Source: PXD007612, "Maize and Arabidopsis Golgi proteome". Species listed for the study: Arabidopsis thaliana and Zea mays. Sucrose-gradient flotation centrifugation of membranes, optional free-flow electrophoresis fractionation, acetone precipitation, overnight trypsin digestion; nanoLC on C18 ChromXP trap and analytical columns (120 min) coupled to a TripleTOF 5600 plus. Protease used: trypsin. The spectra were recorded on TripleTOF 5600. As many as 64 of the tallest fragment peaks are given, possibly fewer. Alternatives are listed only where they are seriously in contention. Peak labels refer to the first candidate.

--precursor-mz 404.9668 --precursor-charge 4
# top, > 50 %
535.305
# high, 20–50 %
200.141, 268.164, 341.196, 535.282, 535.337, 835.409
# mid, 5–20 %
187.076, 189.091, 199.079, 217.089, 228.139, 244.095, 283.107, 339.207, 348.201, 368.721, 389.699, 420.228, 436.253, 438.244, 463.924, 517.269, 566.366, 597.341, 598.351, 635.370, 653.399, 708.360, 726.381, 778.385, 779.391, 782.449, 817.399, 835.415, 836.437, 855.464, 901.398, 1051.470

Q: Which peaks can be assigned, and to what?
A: int(EG) 187.076 | a_2 200.141 | b_2 228.139 | int(EGG) 244.095 | b_3-NH3 339.207 | y_3 341.196 | y_8 2+ 389.699 | b_8 2+ 420.228 | b_4-NH3 436.253 | y_4 438.244 | y_14 3+ 463.924 | y_5 535.305 | b_5 566.366 | b_6-H2O 635.370 | b_6 653.399 | y_8 778.385 | b_7 782.449 | y_9-H2O 817.399 | y_9 835.409 | y_11 1051.470

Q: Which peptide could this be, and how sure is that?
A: NLKPISEGGGEPPHGK, almost certain, 99%

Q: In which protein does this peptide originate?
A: Superoxide dismutase [Mn] 3.1, mitochondrial (SODA.4, P09233, Zea mays), residues 113 to 128; the same sequence is also encoded elsewhere (other genes: 8).

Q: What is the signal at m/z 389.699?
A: The peak at m/z 389.699 is the ion y_8 2+, which here means the last 8 residues (GGEPPHGK), charge 2+.